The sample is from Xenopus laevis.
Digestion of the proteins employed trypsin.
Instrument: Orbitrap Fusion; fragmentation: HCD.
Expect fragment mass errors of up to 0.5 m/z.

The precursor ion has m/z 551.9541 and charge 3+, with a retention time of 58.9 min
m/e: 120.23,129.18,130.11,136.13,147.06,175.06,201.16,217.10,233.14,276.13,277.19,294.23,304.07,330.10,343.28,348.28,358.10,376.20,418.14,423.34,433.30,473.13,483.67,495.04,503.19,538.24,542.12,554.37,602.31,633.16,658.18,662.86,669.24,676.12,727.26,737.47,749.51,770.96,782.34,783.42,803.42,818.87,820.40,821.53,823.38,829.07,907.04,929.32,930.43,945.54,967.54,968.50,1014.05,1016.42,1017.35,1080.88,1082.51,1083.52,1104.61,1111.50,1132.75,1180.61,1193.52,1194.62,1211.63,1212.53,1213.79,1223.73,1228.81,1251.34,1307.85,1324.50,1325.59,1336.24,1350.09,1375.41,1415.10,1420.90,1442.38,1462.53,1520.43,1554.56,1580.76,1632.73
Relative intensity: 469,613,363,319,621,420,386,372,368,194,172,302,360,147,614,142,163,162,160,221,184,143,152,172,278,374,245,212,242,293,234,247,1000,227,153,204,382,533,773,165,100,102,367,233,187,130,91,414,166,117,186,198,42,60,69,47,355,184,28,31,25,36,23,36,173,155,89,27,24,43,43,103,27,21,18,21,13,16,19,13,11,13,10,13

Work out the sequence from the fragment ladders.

Precursor m/z = 551.9541, charge = 3+, neutral mass = 1652.840 Da.

y ions read from the C-terminal end; the starting point is water plus a proton (19.018):
y1 147.06: +128.04 = K/Q
y2 276.13: +129.07 = E
y4 503.19: +227.06 = a gap that fits A + R, or K/Q + V, or L/I + N (order open)
y5 602.31: +99.12 = V
y6 749.51: +147.20 = F
y7 820.40: +70.89 = A
y8 967.54: +147.14 = F
y9 1082.51: +114.97 = D
y10 1211.63: +129.12 = E
y11 1324.50: +112.87 = L/I
What is left from the last y ion to MH+: 329.35 = an open gap

Start at 1.007 (a proton) and follow the b series from the N-terminus:
b2 201.16: +200.15 = a gap that fits A + E, or C + P, or L/I + S, or T + V (order open)
b3 330.10: +128.94 = E

From these steps alone: [200.15]ELEDFAFV[227.06]E(K/Q). L stands for leucine or isoleucine, which have the same mass.

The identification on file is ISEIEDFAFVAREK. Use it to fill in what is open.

200.15 Da is IS, whose residues add up to 200.116.
227.06 Da is AR, whose residues add up to 227.138.
Whole peptide: calculated 1652.841 Da, measured 1652.840.

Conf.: very strong
Peaks accounted for: 120.23 -> imm F, 147.06 -> y1, 201.16 -> b2, 217.10 -> y3^2, 276.13 -> y2, 330.10 -> b3, 418.14 -> b7^2, 503.19 -> y4, 542.12 -> y9^2, 602.31 -> y5, 662.86 -> y11^2, 669.24 -> b6-H2O, 727.26 -> y12^2, 749.51 -> y6, 770.96 -> y13^2, 803.42 -> y7-NH3, 820.40 -> y7, 821.53 -> y7 13C, 967.54 -> y8, 1082.51 -> y9, 1083.52 -> y9 13C, 1193.52 -> y10-H2O, 1211.63 -> y10, 1212.53 -> y10 13C, 1324.50 -> y11, 1325.59 -> y11 13C